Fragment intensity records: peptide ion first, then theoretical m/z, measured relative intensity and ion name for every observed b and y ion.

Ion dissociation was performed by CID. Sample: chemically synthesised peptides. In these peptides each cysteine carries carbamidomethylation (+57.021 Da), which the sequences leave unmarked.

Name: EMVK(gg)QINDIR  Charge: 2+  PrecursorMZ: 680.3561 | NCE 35
261.090 60 b(2)
288.203 999 y(2)
360.159 40 b(3)
403.230 210 y(3)
422.223 10 b(6)(2+)
500.780 380 y(7)(2+)
517.273 639 y(4)
550.315 669 y(8)(2+)
602.297 120 b(4)
615.835 120 y(9)(2+)
630.357 519 y(5)
730.355 90 b(5)
758.416 829 y(6)
843.439 160 b(6)
957.482 70 b(7)
1000.553 310 y(7)
1072.509 450 b(8)
1099.622 60 y(8)
1185.593 140 b(9)

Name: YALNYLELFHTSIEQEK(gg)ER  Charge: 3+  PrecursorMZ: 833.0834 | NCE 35
235.108 20 b(2)
304.162 40 y(2)
348.192 40 b(3)
402.204 10 y(5)(2+)
462.235 70 b(4)
466.725 30 y(6)(2+)
523.267 40 y(7)(2+)
546.299 120 y(3)
566.783 10 y(8)(2+)
617.307 50 y(9)(2+)
625.298 110 b(5)
632.822 20 b(10)(2+)
675.342 110 y(4)
683.346 20 b(11)(2+)
685.837 160 y(10)(2+)
726.862 20 b(12)(2+)
738.382 40 b(6)
759.371 150 y(11)(2+)
783.404 20 b(13)(2+)
803.401 150 y(5)
815.913 160 y(12)(2+)
847.925 10 b(14)(2+)
867.425 30 b(7)
880.434 250 y(13)(2+)
911.954 30 b(15)(2+)
932.443 210 y(6)
936.976 490 y(14)(2+)
976.475 30 b(16)(2+)
980.509 40 b(8)
1018.508 759 y(15)(2+)
1045.527 80 y(7)
1075.529 529 y(16)(2+)
1097.544 50 b(17)(2+)
1127.577 30 b(9)
1132.559 999 y(8)
1162.066 50 b(18)(2+)
1167.590 150 y(18)(2+)
1233.607 60 y(9)
1264.636 10 b(10)
1370.666 20 y(10)
1452.716 10 b(12)
1565.800 10 b(13)
1694.842 10 b(14)

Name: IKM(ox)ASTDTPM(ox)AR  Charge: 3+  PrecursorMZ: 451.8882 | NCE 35
175.119 55 y(1)
230.633 37 b(4)(2+)
242.186 92 b(2)
246.156 518 y(2)
274.149 37 b(5)(2+)
296.150 204 y(5)(2+)
324.673 55 b(6)(2+)
353.663 19 y(6)(2+)
382.186 426 b(7)(2+)
389.222 55 b(3)
393.191 92 y(3)
404.187 74 y(7)(2+)
432.710 833 b(8)(2+)
447.703 19 y(8)(2+)
460.259 74 b(4)
483.221 19 y(9)(2+)
490.244 999 y(4)
547.291 166 b(5)
554.754 19 b(10)(2+)
556.739 37 y(10)(2+)
590.273 37 b(11)(2+)
591.292 240 y(5)
620.787 19 y(11)(2+)
648.339 55 b(6)
706.319 92 y(6)
763.365 92 b(7)
864.413 111 b(8)

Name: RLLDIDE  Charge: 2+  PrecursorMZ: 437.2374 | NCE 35
148.060 360 y(1)
263.087 569 y(2)
270.192 30 b(2)
306.197 20 b(5)(2+)
363.711 70 b(6)(2+)
376.171 70 y(3)
383.277 130 b(3)
491.198 90 y(4)
498.303 140 b(4)
604.282 20 y(5)
611.388 779 b(5)
726.414 999 b(6)